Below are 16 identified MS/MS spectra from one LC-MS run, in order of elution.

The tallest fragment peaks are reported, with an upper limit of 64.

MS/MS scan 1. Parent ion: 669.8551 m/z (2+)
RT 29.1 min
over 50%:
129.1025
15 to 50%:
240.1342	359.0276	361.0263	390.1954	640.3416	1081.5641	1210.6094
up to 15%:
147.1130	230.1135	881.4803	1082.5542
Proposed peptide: KEEALQHLGADK
Chance of being right: 0.99
Mods: none
Matched intensity: 68%
Cleavages seen: 6 of 11
Explained peaks: y1 +K at 147.1130, y4 +GAD at 390.1954, y6 +HL at 640.3416, y8 +LQ at 881.4803, y10 +EA at 1081.5641, y11 +E at 1210.6094, y1-H2O at 129.1025, b2-H2O at 240.1342

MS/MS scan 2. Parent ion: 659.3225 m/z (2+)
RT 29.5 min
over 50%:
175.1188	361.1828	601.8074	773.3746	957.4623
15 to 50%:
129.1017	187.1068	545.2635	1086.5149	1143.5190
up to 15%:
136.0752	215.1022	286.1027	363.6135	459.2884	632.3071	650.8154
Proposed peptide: DVSSRPLSDADR
Chance of being right: 0.90
Mods: none
Matched intensity: 87%
Cleavages seen: 5 of 11
Explained peaks: y1 +R at 175.1188, y3 +AD at 361.1828, y7 at 773.3746, y11++ at 601.8074, b2 +DV at 215.1022, b5 +SSR at 545.2635, b9 at 957.4623, b11 +AD at 1143.5190, y10-NH3 at 1086.5149, a2 at 187.1068, p-NH3++ at 650.8154

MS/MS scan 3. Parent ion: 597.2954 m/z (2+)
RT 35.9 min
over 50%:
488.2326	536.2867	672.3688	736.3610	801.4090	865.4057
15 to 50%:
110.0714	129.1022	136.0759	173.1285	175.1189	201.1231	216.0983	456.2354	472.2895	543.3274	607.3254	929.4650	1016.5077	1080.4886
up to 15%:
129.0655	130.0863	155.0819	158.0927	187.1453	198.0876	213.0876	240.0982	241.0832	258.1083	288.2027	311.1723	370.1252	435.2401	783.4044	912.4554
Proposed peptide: LSQEEATM(ox)LR
Chance of being right: 0.99
Mods: oxidation on M8
Matched intensity: 73%
Cleavages seen: 9 of 9
Explained peaks: y1 +R at 175.1189, y2 +L at 288.2027, y3 +M(ox) at 435.2401, y4 +T at 536.2867, y5 +A at 607.3254, y6 +E at 736.3610, y7 +E at 865.4057, y9 +SQ at 1080.4886, b2 +LS at 201.1231, y1-NH3 at 158.0927, y4-CH4SO at 472.2895, y5-CH4SO at 543.3274, y6-CH4SO at 672.3688, y7-CH4SO at 801.4090, y8-CH4SO at 929.4650, y8-H2O++ at 488.2326, b3-H2O at 311.1723, a2 at 173.1285, internal SQ-H2O at 198.0876, internal SQ at 216.0983, internal QE-H2O at 240.0982, internal QE at 258.1083

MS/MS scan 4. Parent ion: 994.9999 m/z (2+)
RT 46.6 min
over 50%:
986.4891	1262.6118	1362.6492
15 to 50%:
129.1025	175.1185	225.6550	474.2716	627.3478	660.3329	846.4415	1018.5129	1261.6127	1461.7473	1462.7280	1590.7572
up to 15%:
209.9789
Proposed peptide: KAAQEVTNETASVADEAVR
Chance of being right: 0.90
Mods: none
Matched intensity: 83%
Cleavages seen: 8 of 18
Explained peaks: y1 +R at 175.1185, y4 +EAV at 474.2716, y6 +AD at 660.3329, y8 +SV at 846.4415, y10 +TA at 1018.5129, y12 +NE at 1261.6127, y13 +T at 1362.6492, y15 +EV at 1590.7572, b6 at 627.3478, p-NH3++ at 986.4891, y12 M+1 at 1262.6118

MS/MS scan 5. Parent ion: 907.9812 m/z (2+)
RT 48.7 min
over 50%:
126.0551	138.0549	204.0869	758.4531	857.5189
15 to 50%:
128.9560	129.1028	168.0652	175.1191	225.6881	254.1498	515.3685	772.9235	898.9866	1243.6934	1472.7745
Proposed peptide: GTLANDEEKVGADIVKR
Chance of being right: 0.90
Mods: none
Matched intensity: 57%
Cleavages seen: 6 of 16
Explained peaks: y1 +R at 175.1191, y4 +IVK at 515.3685, y7 +GAD at 758.4531, y8 +V at 857.5189, y11 +EEK at 1243.6934, y13 +ND at 1472.7745, b3-H2O at 254.1498, p-H2O++ at 898.9866

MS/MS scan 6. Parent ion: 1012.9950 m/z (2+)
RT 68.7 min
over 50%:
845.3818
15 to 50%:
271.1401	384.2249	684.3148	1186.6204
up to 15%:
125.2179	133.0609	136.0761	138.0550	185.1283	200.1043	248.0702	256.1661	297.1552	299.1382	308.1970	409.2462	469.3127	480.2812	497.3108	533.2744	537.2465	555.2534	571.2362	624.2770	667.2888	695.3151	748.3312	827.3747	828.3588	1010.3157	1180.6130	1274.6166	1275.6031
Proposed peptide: IAAQIPAQC(cam)NLPPLSC(cam)SAN
Chance of being right: 0.90
Mods: carbamidomethylation on C9 and carbamidomethylation on C16
Matched intensity: 76%
Cleavages seen: 7 of 18
Explained peaks: y1 +N at 133.0609, y7 at 748.3312, y8 +P at 845.3818, b2 +IA at 185.1283, b3 +A at 256.1661, b4 +Q at 384.2249, b5 +I at 497.3108, b11 at 1180.6130, y8-H2O at 827.3747, y8-NH3 at 828.3588, b5-NH3 at 480.2812, a5 at 469.3127, internal AQ at 200.1043, internal SC(cam) at 248.0702, internal AAQ at 271.1401, internal PAQ at 297.1552, internal LPP at 308.1970, internal PAQC(cam)NL at 684.3148

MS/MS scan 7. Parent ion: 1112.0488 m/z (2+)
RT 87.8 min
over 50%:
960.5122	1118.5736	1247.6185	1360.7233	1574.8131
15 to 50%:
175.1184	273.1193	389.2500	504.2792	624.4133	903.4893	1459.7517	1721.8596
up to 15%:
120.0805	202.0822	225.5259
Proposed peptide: SNAQTFDVLESAGSNVVDTIR
Chance of being right: 0.99
Mods: none
Matched intensity: 94%
Cleavages seen: 13 of 20
Explained peaks: y1 +R at 175.1184, y3 +TI at 389.2500, y4 +D at 504.2792, y8 at 903.4893, y9 +G at 960.5122, y11 +SA at 1118.5736, y12 +E at 1247.6185, y13 +L at 1360.7233, y14 +V at 1459.7517, y15 +D at 1574.8131, y16 +F at 1721.8596, b2 +SN at 202.0822, b3 +A at 273.1193, imm F at 120.0805

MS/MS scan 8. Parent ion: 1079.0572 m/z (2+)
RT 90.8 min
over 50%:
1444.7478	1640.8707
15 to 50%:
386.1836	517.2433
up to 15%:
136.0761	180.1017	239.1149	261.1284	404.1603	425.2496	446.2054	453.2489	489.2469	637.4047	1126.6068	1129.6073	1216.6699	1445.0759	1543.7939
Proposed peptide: IM(ox)ANAPVPMSPLESLASSAVR
Chance of being right: 0.90
Mods: oxidation on M2
Matched intensity: 79%
Cleavages seen: 7 of 20
Explained peaks: y11 at 1129.6073, y12 +S at 1216.6699, y14 +PM at 1444.7478, y15 +V at 1543.7939, y16 +P at 1640.8707, b2 +IM(ox) at 261.1284, b4 +AN at 446.2054, b5 +A at 517.2433, b5-CH4SO at 453.2489, a5 at 489.2469, internal M(ox)ANA at 404.1603

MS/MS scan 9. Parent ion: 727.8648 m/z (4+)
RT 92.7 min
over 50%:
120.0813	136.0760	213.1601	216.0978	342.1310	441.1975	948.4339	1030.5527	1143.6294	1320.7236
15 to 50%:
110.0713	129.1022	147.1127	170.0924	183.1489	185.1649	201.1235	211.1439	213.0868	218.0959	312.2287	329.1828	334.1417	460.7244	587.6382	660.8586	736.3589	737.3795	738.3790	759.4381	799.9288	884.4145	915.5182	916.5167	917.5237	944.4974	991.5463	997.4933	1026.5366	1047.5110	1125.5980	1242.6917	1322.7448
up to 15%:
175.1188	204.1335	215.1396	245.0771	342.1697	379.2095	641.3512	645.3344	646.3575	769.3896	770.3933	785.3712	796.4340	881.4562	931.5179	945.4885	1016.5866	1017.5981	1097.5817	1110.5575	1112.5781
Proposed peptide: IAGHWYGYVTPDEVPILLDEHIGEGK
Chance of being right: 0.90
Mods: none
Matched intensity: 33%
Cleavages seen: 12 of 25
Explained peaks: y1 +K at 147.1127, y2 +G at 204.1335, y7 at 769.3896, y8 +D at 884.4145, y9 +L at 997.4933, y10 +L at 1110.5575, y12 +PI at 1320.7236, y12++ at 660.8586, y16+++ at 587.6382, b4 at 379.2095, b7 +WYG at 785.3712, b8 +Y at 948.4339, b9 +V at 1047.5110, y1-H2O at 129.1022, internal PDE at 342.1310, internal PDEV at 441.1975, imm H at 110.0713, imm Y at 136.0760
Looks chimeric with: VLVLDGVIQLTER [z=2] - y1 at 175.1188, b2 at 213.1601, b3 at 312.2287, y6 at 759.4381, y8 at 915.5182, y9 at 1030.5527, y10 at 1143.6294

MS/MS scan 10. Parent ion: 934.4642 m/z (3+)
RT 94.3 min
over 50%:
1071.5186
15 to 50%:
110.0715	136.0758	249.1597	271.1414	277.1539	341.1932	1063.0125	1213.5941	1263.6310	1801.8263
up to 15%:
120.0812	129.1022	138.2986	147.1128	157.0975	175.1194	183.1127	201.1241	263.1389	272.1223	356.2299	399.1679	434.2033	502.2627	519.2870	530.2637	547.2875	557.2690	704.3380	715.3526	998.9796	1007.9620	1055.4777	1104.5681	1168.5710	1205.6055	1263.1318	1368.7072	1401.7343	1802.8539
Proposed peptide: IYVGNIPWDIDDARLEQVFSEHGK
Chance of being right: 0.90
Mods: none
Matched intensity: 73%
Cleavages seen: 8 of 23
Explained peaks: y1 +K at 147.1128, y3 +HG at 341.1932, y5 +SE at 557.2690, y6 +F at 704.3380, y18++ at 1071.5186, y21++ +GNI at 1213.5941, y22++ +V at 1263.1318, b2 +IY at 277.1539, b5 +VGN at 547.2875, y1-H2O at 129.1022, y18-NH3++ at 1063.0125, b5-NH3 at 530.2637, a2 at 249.1597, internal VG at 157.0975, internal YV at 263.1389, internal VGN at 271.1414, internal PWD at 399.1679, internal YVGN at 434.2033, imm H at 110.0715, imm F at 120.0812, imm Y at 136.0758

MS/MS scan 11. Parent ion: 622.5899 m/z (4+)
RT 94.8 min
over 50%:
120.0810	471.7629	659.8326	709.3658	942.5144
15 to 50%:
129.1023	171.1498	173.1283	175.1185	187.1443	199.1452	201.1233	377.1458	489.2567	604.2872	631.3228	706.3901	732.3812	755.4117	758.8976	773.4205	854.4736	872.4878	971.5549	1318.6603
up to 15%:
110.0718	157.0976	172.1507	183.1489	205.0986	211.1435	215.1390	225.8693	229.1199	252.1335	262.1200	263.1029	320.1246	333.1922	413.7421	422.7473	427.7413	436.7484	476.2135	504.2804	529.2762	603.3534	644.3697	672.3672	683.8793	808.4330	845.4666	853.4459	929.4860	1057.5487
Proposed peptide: LDKFPATVVVVGGFDPLKDWQR
Chance of being right: 0.99
Mods: none
Matched intensity: 87%
Cleavages seen: 16 of 21
Explained peaks: y1 +R at 175.1185, y3 +WQ at 489.2567, y4 +D at 604.2872, y5 +K at 732.3812, y6 +L at 845.4666, y7 +P at 942.5144, y7++ at 471.7629, y8 +D at 1057.5487, y8++ at 529.2762, y10++ +GF at 631.3228, y11 +G at 1318.6603, y11++ at 659.8326, y12++ +V at 709.3658, y13++ +V at 758.8976, y14++ +V at 808.4330, b2 +LD at 229.1199, b4 +KF at 504.2804, b6 +PA at 672.3672, b7 +T at 773.4205, b8 +V at 872.4878, b8++ at 436.7484, b9 +V at 971.5549, b7-H2O at 755.4117, b8-H2O at 854.4736, b8-H2O++ at 427.7413, a2 at 201.1233, internal VG-CO at 129.1023, internal VG at 157.0976, internal VV-CO at 171.1498, internal PL-CO at 183.1489, internal VV at 199.1452, internal GF at 205.0986, internal PL at 211.1435, internal GGF at 262.1200, internal FD at 263.1029, internal GFD at 320.1246, internal GGFD at 377.1458, imm F at 120.0810

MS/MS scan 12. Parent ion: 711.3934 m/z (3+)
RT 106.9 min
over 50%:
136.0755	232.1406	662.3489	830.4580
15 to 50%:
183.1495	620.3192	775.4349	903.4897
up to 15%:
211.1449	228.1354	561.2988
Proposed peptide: IPLVEALTGYTAQITTLDGR
Chance of being right: 0.90
Mods: none
Matched intensity: 80%
Cleavages seen: 6 of 19
Explained peaks: y2 +GR at 232.1406, y5 +TLD at 561.2988, y6 +T at 662.3489, y7 +I at 775.4349, y8 +Q at 903.4897, b2 +IP at 211.1449, a2 at 183.1495, imm Y at 136.0755

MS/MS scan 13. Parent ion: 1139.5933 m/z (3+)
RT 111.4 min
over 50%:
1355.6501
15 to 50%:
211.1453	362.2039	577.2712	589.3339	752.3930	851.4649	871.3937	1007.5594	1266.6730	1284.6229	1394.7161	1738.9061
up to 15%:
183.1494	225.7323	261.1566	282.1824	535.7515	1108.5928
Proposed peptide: NRAEEAAEQATLAPLIGSSIQSATGVVYNITGGK
Chance of being right: 0.90
Mods: none
Matched intensity: 97%
Cleavages seen: 14 of 33
Explained peaks: y3 +GGK at 261.1566, y4 +T at 362.2039, y6 +NI at 589.3339, y7 +Y at 752.3930, y8 +V at 851.4649, y10 +GV at 1007.5594, y11 +T at 1108.5928, y13 +SA at 1266.6730, y14 +Q at 1394.7161, y18 at 1738.9061, b8 at 871.3937, b10++ +QA at 535.7515, b12 +TL at 1284.6229, b13 +A at 1355.6501, b11-H2O++ at 577.2712, internal PL-CO at 183.1494, internal PL at 211.1453, internal LAP at 282.1824

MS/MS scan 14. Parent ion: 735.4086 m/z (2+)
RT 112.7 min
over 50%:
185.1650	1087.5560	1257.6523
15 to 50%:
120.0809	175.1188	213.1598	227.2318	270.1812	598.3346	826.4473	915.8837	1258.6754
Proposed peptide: VIGLNFIDIYFR
Chance of being right: 0.99
Mods: none
Matched intensity: 82%
Cleavages seen: 6 of 11
Explained peaks: y1 +R at 175.1188, y4 +IYF at 598.3346, y6 +ID at 826.4473, y8 +NF at 1087.5560, y10 +GL at 1257.6523, b2 +VI at 213.1598, b3 +G at 270.1812, a2 at 185.1650, imm F at 120.0809

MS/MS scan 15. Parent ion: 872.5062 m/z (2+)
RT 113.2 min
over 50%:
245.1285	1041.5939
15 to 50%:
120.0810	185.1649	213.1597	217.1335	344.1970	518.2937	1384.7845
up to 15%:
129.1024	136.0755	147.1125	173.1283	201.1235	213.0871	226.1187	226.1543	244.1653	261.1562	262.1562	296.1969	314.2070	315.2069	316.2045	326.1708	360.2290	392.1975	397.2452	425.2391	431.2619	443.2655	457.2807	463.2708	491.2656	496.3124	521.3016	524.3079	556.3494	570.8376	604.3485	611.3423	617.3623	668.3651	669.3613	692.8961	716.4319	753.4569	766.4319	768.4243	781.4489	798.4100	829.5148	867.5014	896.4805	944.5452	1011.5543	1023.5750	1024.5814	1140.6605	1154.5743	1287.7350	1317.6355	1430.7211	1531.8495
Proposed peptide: VLFPFVPDLVVSGINK
Chance of being right: 0.99
Mods: none
Matched intensity: 84%
Cleavages seen: 13 of 15
Explained peaks: y1 +K at 147.1125, y2 +N at 261.1562, y4 +GI at 431.2619, y5 +S at 518.2937, y6 +V at 617.3623, y7 +V at 716.4319, y8 +L at 829.5148, y9 +D at 944.5452, y10 +P at 1041.5939, y10++ at 521.3016, y11 +V at 1140.6605, y11++ at 570.8376, y12 +F at 1287.7350, y13 +P at 1384.7845, y13++ at 692.8961, y14 +F at 1531.8495, y14++ at 766.4319, b2 +VL at 213.1597, b3 +F at 360.2290, b4 +P at 457.2807, b5 +F at 604.3485, y1-H2O at 129.1024, y10-H2O at 1023.5750, a2 at 185.1649, internal PD at 213.0871, internal FP-CO at 217.1335, internal FP at 245.1285, internal PDL at 326.1708, internal PFV at 344.1970, internal FPF at 392.1975, internal VPDL at 425.2391, internal FPFV at 491.2656, internal PDLVV at 524.3079, internal PDLVVS at 611.3423, internal PFVPDL at 669.3613, imm F at 120.0810, y10-H2O M+1 at 1024.5814

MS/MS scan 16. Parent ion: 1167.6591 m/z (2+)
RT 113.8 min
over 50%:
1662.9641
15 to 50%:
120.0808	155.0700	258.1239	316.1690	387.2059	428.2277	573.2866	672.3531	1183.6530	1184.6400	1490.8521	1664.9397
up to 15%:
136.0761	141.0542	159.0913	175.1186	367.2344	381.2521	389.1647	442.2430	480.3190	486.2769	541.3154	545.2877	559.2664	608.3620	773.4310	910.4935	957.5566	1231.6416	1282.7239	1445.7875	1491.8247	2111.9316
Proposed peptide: WAMLAVPGIIVPEALGLGNWVK
Chance of being right: 0.90
Mods: none
Matched intensity: 58%
Cleavages seen: 8 of 21
Explained peaks: y7 at 773.4310, y9 +AL at 957.5566, y11 +PE at 1183.6530, y12 +V at 1282.7239, y16 at 1662.9641, b2 +WA at 258.1239, b3 +M at 389.1647, b5 +LA at 573.2866, b6 +V at 672.3531, a5 at 545.2877, internal AML at 316.1690, internal VPGI at 367.2344, internal LAVP at 381.2521, internal AMLA at 387.2059, internal PGIIV at 480.3190, imm W at 159.0913

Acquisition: The biological source of the sample is Solanum lycopersicum. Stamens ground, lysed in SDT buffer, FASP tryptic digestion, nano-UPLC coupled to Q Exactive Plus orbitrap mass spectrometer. Sample details: strain: Micro-Tom; material: stamens from 10 mm floral buds. Digest: trypsin.